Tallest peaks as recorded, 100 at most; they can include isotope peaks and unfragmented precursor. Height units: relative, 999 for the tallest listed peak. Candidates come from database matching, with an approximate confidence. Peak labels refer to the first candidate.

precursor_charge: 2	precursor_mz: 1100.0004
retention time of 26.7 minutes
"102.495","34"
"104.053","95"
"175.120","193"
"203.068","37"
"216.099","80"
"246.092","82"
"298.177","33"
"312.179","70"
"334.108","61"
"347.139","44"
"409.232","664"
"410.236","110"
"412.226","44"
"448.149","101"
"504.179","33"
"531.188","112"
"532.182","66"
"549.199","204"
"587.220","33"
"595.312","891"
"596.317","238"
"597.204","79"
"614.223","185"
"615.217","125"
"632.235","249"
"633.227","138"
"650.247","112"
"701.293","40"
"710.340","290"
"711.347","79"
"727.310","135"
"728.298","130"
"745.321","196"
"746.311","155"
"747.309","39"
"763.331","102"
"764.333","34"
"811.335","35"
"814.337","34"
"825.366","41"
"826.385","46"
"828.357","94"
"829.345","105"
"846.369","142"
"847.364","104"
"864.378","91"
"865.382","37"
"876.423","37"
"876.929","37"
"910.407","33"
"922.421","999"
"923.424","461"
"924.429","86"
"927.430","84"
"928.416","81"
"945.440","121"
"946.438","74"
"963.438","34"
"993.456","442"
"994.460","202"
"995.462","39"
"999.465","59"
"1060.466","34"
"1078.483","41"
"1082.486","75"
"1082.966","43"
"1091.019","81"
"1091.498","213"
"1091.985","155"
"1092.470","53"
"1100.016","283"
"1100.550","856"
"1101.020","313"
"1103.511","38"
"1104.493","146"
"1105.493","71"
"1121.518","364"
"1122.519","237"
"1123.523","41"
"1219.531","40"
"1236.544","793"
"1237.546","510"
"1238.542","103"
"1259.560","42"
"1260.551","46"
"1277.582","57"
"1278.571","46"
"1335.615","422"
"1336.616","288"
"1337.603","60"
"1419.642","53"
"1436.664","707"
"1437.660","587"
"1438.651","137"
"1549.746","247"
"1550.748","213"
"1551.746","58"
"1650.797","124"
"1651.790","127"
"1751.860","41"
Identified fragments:
ion	m/z
imm. M	104.053
y1+	175.120
b2+	203.068
int. NT	216.099
int. MN	246.092
y2+	312.179
b3+	334.108
int. MNT	347.139
y3+	409.232
y3+ 13C	410.236
b4+	448.149
b5-H2O+	531.188
b5+	549.199
y4+	595.312
y4+ 13C	596.317
b6-H2O+	632.235
b6-NH3+	633.227
b6+	650.247
y5+	710.340
y5+ 13C	711.347
b7-H2O+	745.321
b7-NH3+	746.311
b7-NH3+ 13C	747.309
b7+	763.331
b7+ 13C	764.333
y6+	825.366
b8-H2O+	846.369
b8+	864.378
b8+ 13C	865.382
y15++	876.423
y15++ 13C	876.929
y7+	922.421
y7+ 13C	923.424
y7+ 13C2	924.429
b9-H2O+	945.440
b9-H2O+ 13C	946.438
b9+	963.438
y8+	993.456
y8+ 13C	994.460
y8+ 13C2	995.462
b10-H2O+	1060.466
b10+	1078.483
y9-H2O+	1103.511
y9-NH3+	1104.493
y9-NH3+ 13C	1105.493
y9+	1121.518
y9+ 13C	1122.519
y9+ 13C2	1123.523
y10-NH3+	1219.531
y10+	1236.544
y10+ 13C	1237.546
y10+ 13C2	1238.542
b12-H2O+	1259.560
b12-NH3+	1260.551
b12+	1277.582
y11+	1335.615
y11+ 13C	1336.616
y12-NH3+	1419.642
y12+	1436.664
y12+ 13C	1437.660
y12+ 13C2	1438.651
y13+	1549.746
y13+ 13C	1550.748
y13+ 13C2	1551.746
y14+	1650.797
y14+ 13C	1651.790
y15+	1751.860
Assignment: SDMNTTLTVDQAPDDWPHR
Probability: 99%
Chemical formula: C92H139N27O34S | Calculated monoisotopic mass: 2197.9698 Da | Mass error: +7.5 ppm | Cleavages seen: 17 of 18 | Order not shown by the fragments: S1-D2

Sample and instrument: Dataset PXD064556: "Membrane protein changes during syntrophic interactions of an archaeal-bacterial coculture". Species listed for the study: Nitratidesulfovibrio vulgaris str. Hildenborough and Methanococcus maripaludis S2. Conditions of this sample: material: whole cells; medium: CCMA medium, anaerobic, 37 °C; time: stationary phase. Digest: trypsin. Setup: Orbitrap Exploris 480, HCD.